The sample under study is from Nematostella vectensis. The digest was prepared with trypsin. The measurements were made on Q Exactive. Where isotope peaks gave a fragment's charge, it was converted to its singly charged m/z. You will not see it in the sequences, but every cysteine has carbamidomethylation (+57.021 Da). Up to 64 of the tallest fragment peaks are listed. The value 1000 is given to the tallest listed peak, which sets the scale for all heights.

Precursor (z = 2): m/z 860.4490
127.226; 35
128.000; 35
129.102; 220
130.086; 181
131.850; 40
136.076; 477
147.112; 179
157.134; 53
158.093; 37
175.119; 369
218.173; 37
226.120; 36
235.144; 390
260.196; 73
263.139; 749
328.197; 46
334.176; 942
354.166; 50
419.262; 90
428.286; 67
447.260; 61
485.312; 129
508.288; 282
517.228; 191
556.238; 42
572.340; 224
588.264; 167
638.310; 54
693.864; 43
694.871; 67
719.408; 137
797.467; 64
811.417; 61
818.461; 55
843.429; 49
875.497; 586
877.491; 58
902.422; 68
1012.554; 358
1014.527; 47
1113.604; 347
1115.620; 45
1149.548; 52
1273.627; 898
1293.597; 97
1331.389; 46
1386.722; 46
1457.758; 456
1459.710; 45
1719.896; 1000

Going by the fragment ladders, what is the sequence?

Precursor neutral mass is 1718.883 Da (m/z 860.4490, charge state 2+).

y ions in order from the C-terminus, measured from water plus a proton (19.018):
y1 147.112: +128.094 = K
y2 260.196: +113.084 = L/I
y4 428.286: +168.090 = a gap (could be A + P, in either order)
y5 485.312: +57.026 = G
y6 572.340: +87.028 = S
y7 719.408: +147.068 = F
y 875.497: +156.089 = a gap (could be R, or G + V, in either order)
y 1012.554: +137.057 = H
y 1113.604: +101.050 = T
y 1273.627: +160.023 = C(+57.02)
y 1386.722: +113.095 = L/I
y 1457.758: +71.036 = A
Last y ion to MH+: 262.13 = a gap (could be V + Y, in either order)

b ions: N-terminus first, starting mass one proton (1.007):
b2 263.139: +262.132 = a gap (could be V + Y, in either order)
b3 334.176: +71.037 = A
b4 447.260: +113.084 = L/I
b 902.422: +455.162 = a stretch of undetermined residues

b 902.422 plus y 875.497 differs from the neutral mass plus two protons by 57.02 = G
b 902.422 plus y 719.408 differs from the neutral mass plus two protons by 99.07 = V

The steps fix [262.132 Da]ALCTHGVFSG[168.090 Da]LK, where a mass stands for residues that they leave open. Each L may be isoleucine.

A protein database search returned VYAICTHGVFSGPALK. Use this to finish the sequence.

262.132 = VY (calculated 262.132)
168.090 = PA (calculated 168.090)
Whole peptide: calculated 1718.881 Da, measured 1718.883.

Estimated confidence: firm, 99%
Ions assigned: p+ 1719.896, b3+ 334.176, y12+ 1273.627, b2+ 263.139, y9+ 875.497, Imm-Y 136.076, y14+ 1457.758, a2+ 235.144, y10+ 1012.554, y11+ 1113.604, y6+ 572.340, y1-H2O+ 129.102, y1-NH3+ 130.086, y1+ 147.112, y7+ 719.408, y5+ 485.312, a4+ 419.262, y2+ 260.196, b8+ 902.422, y4+ 428.286, b4+ 447.260, y13+ 1386.722, y13++ 693.864, internal GPA 226.120